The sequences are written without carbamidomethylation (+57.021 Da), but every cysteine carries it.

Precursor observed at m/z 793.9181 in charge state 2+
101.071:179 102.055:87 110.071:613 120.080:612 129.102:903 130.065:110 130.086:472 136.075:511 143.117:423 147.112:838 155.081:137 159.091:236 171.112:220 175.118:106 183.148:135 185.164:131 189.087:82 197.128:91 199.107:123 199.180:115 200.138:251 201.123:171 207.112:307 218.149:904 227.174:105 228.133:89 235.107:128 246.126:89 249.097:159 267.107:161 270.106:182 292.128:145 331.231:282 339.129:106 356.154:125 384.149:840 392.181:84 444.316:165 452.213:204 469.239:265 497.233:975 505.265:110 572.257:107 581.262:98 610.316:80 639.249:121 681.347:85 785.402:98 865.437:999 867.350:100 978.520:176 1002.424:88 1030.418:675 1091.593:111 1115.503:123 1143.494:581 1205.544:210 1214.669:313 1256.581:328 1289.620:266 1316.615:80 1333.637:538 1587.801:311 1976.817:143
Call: WGEHEIDYILIAK [99%]
Modifications: none; Chemical formula: C75H111N17O21; Calculated monoisotopic mass: 1585.8140 Da; Intensity explained: 46%; Backbone bonds with an ion: 8 of 12; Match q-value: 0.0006
Annotated peaks: 102.055: imm. E; 110.071: imm. H; 129.102: y1-H2O; 130.086: y1-NH3; 136.075: imm. Y; 147.112: y1; 159.091: imm. W; 200.138: y2-H2O; 201.123: y2-NH3; 218.149: y2; 331.231: y3; 392.181: IDY internal; 444.316: y4; 505.265: IDYI internal; 572.257: b9++; 639.249: b5; 785.402: prec-NH3++; 867.350: b7; 1002.424: a8; 1030.418: b8; 1115.503: a9; 1143.494: b9; 1214.669: y10; 1256.581: b10

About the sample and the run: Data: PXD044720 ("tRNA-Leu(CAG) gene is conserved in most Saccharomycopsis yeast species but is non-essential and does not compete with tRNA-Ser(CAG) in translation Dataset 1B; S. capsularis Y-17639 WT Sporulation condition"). Sample source (organism): Saccharomycopsis capsularis. Digested with trypsin. The mass spectrometer used for acquisition was Q Exactive. Fragment m/z values are singly charged equivalents where a charge could be assigned, and as recorded otherwise.